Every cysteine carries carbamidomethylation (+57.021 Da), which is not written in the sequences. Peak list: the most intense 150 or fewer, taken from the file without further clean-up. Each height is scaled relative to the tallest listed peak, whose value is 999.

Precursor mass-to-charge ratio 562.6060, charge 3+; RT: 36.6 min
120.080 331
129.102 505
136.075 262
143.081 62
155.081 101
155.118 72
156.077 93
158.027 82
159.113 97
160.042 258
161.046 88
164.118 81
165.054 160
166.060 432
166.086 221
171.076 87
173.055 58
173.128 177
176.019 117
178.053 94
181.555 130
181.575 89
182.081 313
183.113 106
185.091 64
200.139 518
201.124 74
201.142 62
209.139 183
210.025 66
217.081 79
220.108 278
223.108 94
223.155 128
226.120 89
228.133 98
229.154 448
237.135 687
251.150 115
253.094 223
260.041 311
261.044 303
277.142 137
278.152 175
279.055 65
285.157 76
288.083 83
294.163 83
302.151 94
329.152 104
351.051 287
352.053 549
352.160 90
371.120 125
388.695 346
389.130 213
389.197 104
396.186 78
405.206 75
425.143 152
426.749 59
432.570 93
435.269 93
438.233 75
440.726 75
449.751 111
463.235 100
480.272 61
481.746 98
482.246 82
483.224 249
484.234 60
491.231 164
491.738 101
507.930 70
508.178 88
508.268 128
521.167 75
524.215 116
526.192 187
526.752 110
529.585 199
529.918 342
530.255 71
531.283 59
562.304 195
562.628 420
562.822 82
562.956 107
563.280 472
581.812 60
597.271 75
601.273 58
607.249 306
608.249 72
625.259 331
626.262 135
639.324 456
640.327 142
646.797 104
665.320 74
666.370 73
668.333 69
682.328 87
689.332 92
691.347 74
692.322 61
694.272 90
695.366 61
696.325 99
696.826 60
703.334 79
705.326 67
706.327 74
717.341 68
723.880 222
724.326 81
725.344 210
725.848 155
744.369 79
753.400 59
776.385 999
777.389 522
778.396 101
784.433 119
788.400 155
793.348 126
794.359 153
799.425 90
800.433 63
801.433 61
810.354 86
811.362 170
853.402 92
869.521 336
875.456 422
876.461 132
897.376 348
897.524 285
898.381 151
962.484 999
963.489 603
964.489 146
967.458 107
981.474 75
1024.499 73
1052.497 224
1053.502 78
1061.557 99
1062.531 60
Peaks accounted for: y1 182.08 | y2 329.15 | y4 483.22 | y5 639.32 | y6 776.39 | y6++ 388.70 | y7 875.46 | y7++ 438.23 | y8 962.48 | y8++ 481.75 | y9 1061.56 | y9++ 531.28 | y10++ 581.81 | y13++ 725.34 | y14+++ 529.59 | b2 237.14 | b3 352.16 | b5 524.22 | b6 625.26 | b7 724.33 | b8 811.36 | b6-H2O 607.25 | b7-H2O 706.33 | b8-H2O 793.35 | a2 209.14 | int DGD 288.08 | int PGF 302.15 | int DGDT 389.13 | int HDGD 425.14 | imm(F) 120.08 | imm(Y) 136.08 | y6++ isotope 389.20 | y8++ isotope 482.25 | y14+++ isotope 529.92 | y14+++ 2nd isotope 530.26 | b6-H2O isotope 608.25 | b6 isotope 626.26 | y5 isotope 640.33 | y13++ isotope 725.85 | y6 isotope 777.39 | y6 2nd isotope 778.40 | y7 isotope 876.46 | y8 isotope 963.49 | y8 2nd isotope 964.49
Match: VHDGDTVSVHRPGFY - 99%
PTMs: none
Mass error: +0.2 ppm
Intensity explained: 42%
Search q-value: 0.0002
Protein: Phosphatidylinositol 4-phosphate 5-kinase type-1 alpha (PIP5K1A, Q99755)
Organism: Homo sapiens
Order not fixed by the main ion series: G4-D5, P12-G13

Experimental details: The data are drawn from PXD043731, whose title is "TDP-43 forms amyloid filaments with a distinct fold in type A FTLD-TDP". The sample analysed here came from Homo sapiens. Proteins were subjected to digestion with chymotrypsin. The instrument in this experiment was Orbitrap Eclipse; ions were fragmented by HCD.